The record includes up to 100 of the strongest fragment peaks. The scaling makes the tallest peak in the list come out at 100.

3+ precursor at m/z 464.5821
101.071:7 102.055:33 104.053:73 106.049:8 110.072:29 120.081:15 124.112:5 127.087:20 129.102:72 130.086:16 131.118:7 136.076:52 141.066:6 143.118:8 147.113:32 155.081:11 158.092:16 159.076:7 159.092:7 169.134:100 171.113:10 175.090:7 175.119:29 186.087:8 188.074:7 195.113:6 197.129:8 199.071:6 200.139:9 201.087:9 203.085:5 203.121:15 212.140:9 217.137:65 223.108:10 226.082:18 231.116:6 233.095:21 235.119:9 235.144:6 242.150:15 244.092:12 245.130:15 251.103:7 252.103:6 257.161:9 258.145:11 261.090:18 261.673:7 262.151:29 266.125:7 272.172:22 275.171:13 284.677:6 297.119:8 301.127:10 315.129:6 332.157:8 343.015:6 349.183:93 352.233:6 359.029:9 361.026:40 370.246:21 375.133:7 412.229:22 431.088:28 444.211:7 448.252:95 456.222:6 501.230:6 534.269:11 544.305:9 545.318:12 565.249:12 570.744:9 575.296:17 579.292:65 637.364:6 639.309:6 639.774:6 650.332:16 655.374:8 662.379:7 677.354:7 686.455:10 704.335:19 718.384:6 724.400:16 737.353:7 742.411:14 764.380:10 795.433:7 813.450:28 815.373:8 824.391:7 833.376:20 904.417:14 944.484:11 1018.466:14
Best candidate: KIQPTSSAMVSSR, 99%
Modifications: none; Formula: C57H102N18O20S; Error: +0.4 ppm; Explained intensity: 33%; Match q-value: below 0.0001; Residues whose order the peaks leave open: K1-Q3, P4-T5
Annotated peaks:
  101.071 immonium Q
  104.053 immonium M
  158.092 y1-NH3
  175.119 y1
  262.151 y2
  284.677 b5++
  332.157 y3-NH3
  349.183 y3
  352.233 b3-H2O
  370.246 b3
  444.211 int(PTSSA)
  448.252 y4
  579.292 y5
  637.364 b6-H2O
  650.332 y6
  655.374 b6
  724.400 b7-H2O
  737.353 y7
  742.411 b7
  795.433 b8-H2O
  813.450 b8
  824.391 y8
  944.484 b9
Likely co-fragmented peptide: LMENAEEYHQK, 3+, precursor 464.55. Ions: y1 147.113, b2 245.130, y2 275.171, y3 412.229, y4 575.296, y5 704.335, y6 833.376, y7 904.417

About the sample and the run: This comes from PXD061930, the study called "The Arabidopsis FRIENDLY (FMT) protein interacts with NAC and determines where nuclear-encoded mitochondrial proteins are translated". The sample comes from Arabidopsis thaliana. Peptides were generated by digestion with trypsin. Mass spectrometer used: Q Exactive Plus.